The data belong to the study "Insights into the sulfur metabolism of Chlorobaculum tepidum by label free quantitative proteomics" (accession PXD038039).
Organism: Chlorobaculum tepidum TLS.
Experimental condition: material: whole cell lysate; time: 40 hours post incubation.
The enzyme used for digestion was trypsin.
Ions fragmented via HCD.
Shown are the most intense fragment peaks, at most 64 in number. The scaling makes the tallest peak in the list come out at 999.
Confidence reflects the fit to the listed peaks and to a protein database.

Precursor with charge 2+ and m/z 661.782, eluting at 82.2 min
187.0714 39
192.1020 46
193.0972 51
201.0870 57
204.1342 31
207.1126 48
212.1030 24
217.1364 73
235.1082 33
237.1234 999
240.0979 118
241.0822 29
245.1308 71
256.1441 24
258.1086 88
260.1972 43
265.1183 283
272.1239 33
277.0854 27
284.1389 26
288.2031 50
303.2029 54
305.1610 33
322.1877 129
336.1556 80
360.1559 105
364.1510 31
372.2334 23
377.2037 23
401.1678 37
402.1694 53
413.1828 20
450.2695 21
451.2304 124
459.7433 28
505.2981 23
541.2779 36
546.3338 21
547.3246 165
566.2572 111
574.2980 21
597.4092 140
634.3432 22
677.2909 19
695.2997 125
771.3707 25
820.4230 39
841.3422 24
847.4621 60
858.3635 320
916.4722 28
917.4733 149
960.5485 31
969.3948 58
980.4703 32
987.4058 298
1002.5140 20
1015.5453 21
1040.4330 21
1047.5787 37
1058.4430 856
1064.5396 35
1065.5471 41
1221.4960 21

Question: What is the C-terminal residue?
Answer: R, that is, arginine.

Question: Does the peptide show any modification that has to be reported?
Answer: The answer is no.

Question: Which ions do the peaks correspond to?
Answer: 322.1877 y2 +FR, 451.2304 y3 +E, 566.2572 y4 +D, 695.2997 y5 +E, 858.3635 y6 +Y, 987.4058 y7 +E, 1058.4430 y8 +A, 1221.4960 y9 +Y, 265.1183 b2 +TY, 336.1556 b3 +A, 305.1610 y2-NH3, 677.2909 y5-H2O, 841.3422 y6-NH3, 969.3948 y7-H2O, 1040.4330 y8-H2O, 237.1234 a2, 201.0870 int(AE), 207.1126 int(YA-CO), 235.1082 int(YA), 364.1510 int(YAE)

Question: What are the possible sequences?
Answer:
1. TYAEYEDEFR: 99%